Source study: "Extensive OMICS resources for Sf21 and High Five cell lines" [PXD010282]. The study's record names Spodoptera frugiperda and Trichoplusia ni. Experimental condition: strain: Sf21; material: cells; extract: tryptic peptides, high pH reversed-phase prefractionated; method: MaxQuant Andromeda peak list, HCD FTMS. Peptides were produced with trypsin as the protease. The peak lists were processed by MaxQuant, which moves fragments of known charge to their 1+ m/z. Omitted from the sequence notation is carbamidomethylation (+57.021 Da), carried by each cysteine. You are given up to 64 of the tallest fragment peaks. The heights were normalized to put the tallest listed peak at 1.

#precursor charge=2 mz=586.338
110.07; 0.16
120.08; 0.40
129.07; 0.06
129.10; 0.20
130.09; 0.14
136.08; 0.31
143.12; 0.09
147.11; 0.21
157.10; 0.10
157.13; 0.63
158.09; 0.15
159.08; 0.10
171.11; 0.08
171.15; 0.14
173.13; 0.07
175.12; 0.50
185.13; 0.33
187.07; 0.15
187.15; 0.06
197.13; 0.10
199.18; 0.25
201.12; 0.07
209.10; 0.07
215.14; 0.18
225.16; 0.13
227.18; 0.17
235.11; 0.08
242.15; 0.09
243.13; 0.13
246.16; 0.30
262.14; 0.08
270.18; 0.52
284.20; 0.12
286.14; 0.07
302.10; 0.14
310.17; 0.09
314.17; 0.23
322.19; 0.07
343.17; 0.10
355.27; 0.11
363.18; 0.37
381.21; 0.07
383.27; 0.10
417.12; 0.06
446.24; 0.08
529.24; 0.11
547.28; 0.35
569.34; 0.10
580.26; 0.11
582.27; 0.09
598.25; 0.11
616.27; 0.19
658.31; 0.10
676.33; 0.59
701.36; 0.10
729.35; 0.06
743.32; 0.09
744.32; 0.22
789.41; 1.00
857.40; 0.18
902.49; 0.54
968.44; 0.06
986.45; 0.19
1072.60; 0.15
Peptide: VGIILETAEAR, 50%; else VGLILETAEAR, 45%
Neutral mass: 1170.661 Da
Fragment assignments under the best match: 789.41 (y7); 676.33 (y6); 902.49 (y8); 270.18 (b3); 175.12 (y1); 547.28 (y5); 246.16 (y2); 129.10 (a2); 1072.60 (y10); 158.09 (y1-NH3); 284.20 (int. GII); 355.27 (a4); 658.31 (y6-H2O); 157.10 (b2); 383.27 (b4); 446.24 (y4)